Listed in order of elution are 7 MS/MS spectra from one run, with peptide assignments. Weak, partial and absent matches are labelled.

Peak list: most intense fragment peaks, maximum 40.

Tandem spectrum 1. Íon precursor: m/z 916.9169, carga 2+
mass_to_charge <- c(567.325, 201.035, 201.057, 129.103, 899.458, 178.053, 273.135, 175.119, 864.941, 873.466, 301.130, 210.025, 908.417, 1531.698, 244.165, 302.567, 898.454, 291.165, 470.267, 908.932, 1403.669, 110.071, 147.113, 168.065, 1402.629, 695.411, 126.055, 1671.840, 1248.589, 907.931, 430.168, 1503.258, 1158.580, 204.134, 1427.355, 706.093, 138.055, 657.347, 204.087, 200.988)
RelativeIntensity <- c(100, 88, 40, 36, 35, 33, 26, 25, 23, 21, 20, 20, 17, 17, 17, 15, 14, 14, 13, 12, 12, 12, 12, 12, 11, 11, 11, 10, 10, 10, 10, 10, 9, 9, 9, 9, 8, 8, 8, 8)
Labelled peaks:
* 175.119 = y1 +R
* 470.267 = y4 +PPT
* 567.325 = y5 +P
* 695.411 = y6 +K
* 1158.580 = y10
* 1402.629 = y12 +DE
* 1531.698 = y13 +E
* 301.130 = b2 +NW
* 430.168 = b3 +E
* 273.135 = a2
Proposed peptides:
1) NWEDEDAYNKPPPTR via the M+1 peak (confidence 99%)
Modifications: none

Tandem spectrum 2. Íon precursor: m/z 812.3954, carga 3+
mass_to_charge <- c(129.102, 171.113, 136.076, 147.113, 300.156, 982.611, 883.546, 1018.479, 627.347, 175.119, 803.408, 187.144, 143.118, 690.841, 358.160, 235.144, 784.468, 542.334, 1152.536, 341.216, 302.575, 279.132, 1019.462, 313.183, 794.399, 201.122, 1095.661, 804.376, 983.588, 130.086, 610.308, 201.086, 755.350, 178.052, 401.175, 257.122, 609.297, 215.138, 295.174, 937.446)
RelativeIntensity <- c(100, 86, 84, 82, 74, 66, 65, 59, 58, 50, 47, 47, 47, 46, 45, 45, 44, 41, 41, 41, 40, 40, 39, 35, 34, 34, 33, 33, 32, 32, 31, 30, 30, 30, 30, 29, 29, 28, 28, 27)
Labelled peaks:
* 147.113 = y1 +K
* 609.297 = y5
* 1018.479 = y18 2+
* 171.113 = b2 +VA
* 300.156 = b3 +E
* 129.102 = y1-H2O
* 130.086 = y1-NH3
* 143.118 = a2
* 136.076 = Imm-Y
Proposed peptides:
1) VAEVGPQC(+57.02)NGTVNKLEEGNQYK via the M+1 peak (confidence 60%)

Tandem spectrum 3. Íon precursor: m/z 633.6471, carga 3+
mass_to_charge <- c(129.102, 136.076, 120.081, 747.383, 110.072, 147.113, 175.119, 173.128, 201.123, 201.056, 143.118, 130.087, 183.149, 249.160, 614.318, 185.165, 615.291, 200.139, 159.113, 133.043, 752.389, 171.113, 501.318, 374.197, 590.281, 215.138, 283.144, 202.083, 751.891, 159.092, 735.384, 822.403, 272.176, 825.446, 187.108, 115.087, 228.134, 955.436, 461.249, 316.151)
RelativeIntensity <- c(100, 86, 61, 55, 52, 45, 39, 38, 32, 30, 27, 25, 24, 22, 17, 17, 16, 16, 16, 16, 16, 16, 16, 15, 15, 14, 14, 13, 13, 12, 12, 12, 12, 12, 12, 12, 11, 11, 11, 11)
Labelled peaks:
* 147.113 = y1 +K
* 822.403 = y7
* 202.083 = b2 +SN
* 129.102 = y1-H2O
* 130.087 = y1-NH3
* 110.072 = Imm-H
* 120.081 = Imm-F
Proposed peptides:
1) SNPIHNLNNAFNVAEDK via the M+2 peak (confidence 60%)

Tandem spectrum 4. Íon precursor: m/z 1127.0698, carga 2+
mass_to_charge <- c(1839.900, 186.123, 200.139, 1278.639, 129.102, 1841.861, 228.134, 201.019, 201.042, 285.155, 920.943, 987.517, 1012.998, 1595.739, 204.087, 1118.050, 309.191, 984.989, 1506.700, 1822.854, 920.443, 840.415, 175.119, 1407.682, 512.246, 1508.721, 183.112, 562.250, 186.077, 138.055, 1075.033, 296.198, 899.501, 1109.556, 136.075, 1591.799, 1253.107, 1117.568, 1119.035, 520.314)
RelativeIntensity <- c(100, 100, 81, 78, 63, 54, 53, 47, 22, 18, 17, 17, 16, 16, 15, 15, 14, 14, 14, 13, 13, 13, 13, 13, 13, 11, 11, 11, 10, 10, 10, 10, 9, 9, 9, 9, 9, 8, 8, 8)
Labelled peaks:
* 175.119 = y1 +R
* 512.246 = y4 +SSY
* 840.415 = y7 +TNL
* 1278.639 = y11
* 1407.682 = y12 +E
* 1508.721 = y13 +T
* 1595.739 = y14 +S
* 1839.900 = y16 +PF
* 920.443 = y16 2+
* 1012.998 = y18 2+ +GK
* 228.134 = b2 +NI
* 285.155 = b3 +G
* 1822.854 = y16-NH3
* 200.139 = a2
* 1117.568 = precursor-H2O 2+
* 1118.050 = precursor-NH3 2+
* 186.123 = int(GK)
* 562.250 = int(PFSTE)
* 136.075 = Imm-Y
* 920.943 = y16 2+ iso1
Proposed peptides:
1) NIGKPFSTEPNNLTNLSSYR via the M+1 peak (confidence 99%)
Modifications: none
Species: Tenebrio molitor

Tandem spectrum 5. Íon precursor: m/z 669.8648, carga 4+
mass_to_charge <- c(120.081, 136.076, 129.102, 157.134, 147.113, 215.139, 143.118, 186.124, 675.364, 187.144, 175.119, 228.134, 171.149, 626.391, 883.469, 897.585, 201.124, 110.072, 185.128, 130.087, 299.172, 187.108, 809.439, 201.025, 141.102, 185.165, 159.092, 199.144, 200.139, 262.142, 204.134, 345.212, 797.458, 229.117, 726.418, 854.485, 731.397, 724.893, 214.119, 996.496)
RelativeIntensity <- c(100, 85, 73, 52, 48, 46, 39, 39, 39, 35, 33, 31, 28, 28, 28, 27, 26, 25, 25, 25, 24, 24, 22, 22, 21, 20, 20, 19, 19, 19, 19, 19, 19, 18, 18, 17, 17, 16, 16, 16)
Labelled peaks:
* 147.113 = y1 +K
* 262.142 = y2 +D
* 731.397 = y6
* 186.124 = b1 +(+57.02)-K
* 626.391 = b5
* 129.102 = y1-H2O
* 130.087 = y1-NH3
* 141.102 = b2-H2O 2+
* 110.072 = Imm-H
Proposed peptides:
1) (+57.02)-KIVEVLNTNTQNLANHVQEIVDK (confidence 35%)

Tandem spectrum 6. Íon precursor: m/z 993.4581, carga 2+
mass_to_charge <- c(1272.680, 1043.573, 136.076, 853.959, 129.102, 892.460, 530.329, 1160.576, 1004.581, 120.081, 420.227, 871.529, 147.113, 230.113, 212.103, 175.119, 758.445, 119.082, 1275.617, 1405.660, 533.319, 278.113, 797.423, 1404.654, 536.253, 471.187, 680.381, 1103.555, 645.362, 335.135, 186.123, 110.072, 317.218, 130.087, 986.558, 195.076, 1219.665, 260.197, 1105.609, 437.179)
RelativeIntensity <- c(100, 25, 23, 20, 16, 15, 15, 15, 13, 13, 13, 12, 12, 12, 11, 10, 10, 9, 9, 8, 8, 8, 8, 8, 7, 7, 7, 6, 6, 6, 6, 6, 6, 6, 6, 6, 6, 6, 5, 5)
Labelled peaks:
* 147.113 = y1 +K
* 260.197 = y2 +L
* 420.227 = y3 +C(+57.02)
* 680.381 = y5 +FI
* 892.460 = y7 +PD
* 1103.555 = y9 +PN
* 1160.576 = y10 +G
* 1404.654 = y12 +ED
* 129.102 = y1-H2O
* 130.087 = y1-NH3
* 335.135 = int(GYN)
* 120.081 = Imm-F
* 136.076 = Imm-Y
* 1405.660 = y12 iso1
Proposed peptides:
1) FGYNVEDGPNPDFIC(+57.02)LK via the M+1 peak (confidence 95%)
Modifications: carbamidomethylation on C15
Species: Tenebrio molitor

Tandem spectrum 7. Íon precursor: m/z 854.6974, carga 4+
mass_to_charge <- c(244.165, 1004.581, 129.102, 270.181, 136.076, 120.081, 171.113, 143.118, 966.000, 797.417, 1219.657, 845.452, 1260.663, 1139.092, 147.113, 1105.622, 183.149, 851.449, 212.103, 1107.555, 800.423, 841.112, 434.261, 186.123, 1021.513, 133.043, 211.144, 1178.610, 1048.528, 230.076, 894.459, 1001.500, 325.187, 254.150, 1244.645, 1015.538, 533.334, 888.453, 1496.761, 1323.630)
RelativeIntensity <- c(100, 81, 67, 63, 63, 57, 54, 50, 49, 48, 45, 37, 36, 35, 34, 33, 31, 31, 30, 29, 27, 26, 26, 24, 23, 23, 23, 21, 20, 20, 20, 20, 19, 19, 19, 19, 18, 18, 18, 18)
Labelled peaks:
* 147.113 = y1 +K
* 244.165 = y2 +P
* 1244.645 = y11
* 1260.663 = y22 2+
* 171.113 = b2 +GI
* 270.181 = b3 +V
* 1021.513 = b18 2+
* 129.102 = y1-H2O
* 143.118 = a2
* 133.043 = Imm-C(cam)
* 136.076 = Imm-Y
Proposed peptides:
1) GIVLTSYC(+57.02)PLGSPERPWQKPGDLYILNDPK via the M+2 peak (confidence 90%)
Modifications: carbamidomethylation on C8
Species: Tenebrio molitor

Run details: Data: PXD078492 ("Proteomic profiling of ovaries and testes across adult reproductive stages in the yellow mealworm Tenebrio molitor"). Taxonomy: Tenebrio molitor. Proteolysis was carried out with trypsin. Mass spectrometer: Q Exactive HF. Fragmentation method: HCD.